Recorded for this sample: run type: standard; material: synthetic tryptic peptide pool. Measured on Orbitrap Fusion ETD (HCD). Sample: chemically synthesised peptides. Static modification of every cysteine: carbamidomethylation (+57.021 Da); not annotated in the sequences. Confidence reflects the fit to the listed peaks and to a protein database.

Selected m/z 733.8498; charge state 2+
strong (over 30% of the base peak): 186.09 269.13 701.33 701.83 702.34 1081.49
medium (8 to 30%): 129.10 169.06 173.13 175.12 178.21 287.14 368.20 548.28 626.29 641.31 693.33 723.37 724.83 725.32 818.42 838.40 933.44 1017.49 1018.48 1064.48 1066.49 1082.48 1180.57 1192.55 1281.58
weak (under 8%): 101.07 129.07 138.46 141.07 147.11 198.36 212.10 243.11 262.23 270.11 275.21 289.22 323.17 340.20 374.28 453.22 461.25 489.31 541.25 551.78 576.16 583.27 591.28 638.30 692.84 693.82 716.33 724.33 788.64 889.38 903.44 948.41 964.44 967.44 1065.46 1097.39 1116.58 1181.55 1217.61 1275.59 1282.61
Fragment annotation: 147.11: y1 | 275.21: y2 | 374.28: y3 | 489.31: y4 | 723.37: y6 | 838.40: y7 | 967.44: y8 | 1081.49: y9 | 541.25: y9(2+) | 1180.57: y10 | 1281.58: y11 | 641.31: y11(2+) | 186.09: b2 | 287.14: b3 | 129.10: y1-H2O | 903.44: y8-CH4SO | 1017.49: y9-CH4SO | 1064.48: y9-NH3 | 1217.61: y11-CH4SO | 169.06: b2-NH3 | 269.13: b3-H2O | 270.11: b3-NH3 | 368.20: b4-H2O | 724.83: parent-H2O(2+) | 725.32: parent-NH3(2+) | 101.07: immonium Q | 1018.48: y9-CH4SO+i | 1082.48: y9+i | 1282.61: y11+i
Rank 1: GQTVNEDSM(ox)DVKK (prob. 99%)
Mods: oxidation on M9; Elemental formula: C58H99N17O25S; Observed mass: 1465.685 Da